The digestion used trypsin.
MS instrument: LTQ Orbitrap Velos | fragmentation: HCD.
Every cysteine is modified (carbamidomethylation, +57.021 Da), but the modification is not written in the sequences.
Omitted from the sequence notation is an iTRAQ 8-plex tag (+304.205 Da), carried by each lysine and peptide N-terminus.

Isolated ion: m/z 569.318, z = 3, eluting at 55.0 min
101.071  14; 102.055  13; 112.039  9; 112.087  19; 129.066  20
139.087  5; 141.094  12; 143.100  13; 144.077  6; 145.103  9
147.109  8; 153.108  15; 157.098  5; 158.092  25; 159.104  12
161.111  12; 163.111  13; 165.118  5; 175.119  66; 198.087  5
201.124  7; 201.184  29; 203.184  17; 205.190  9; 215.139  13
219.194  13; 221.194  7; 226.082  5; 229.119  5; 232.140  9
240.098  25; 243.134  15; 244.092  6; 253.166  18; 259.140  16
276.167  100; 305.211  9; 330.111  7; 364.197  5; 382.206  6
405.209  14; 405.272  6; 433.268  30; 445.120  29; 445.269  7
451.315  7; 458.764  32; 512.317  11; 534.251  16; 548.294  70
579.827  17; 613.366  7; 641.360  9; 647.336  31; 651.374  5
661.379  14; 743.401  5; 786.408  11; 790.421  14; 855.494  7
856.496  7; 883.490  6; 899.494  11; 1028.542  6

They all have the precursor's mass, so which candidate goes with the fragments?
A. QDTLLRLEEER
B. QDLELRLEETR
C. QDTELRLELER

B, QDLELRLEETR.

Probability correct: 0.99
Peaks accounted for:
y2	276.17
b2	548.29
y1	175.12
y7 2+	458.76
y5	647.34
b1	433.27
y1-NH3	158.09
immonium R-NH3	112.09
y9 2+	579.83
y4	534.25
y2-NH3	259.14
int. LE	243.13
immonium Q	101.07
b4	790.42
y3	405.21
b3	661.38
immonium E	102.06
int. LE-CO	215.14
y6-NH3	786.41
int. LELR	512.32
y7-NH3	899.49
intact tag	305.21
int. DL-CO	201.12
y8-NH3	1028.54
a1	405.27
b8 2+	651.37
int. DL	229.12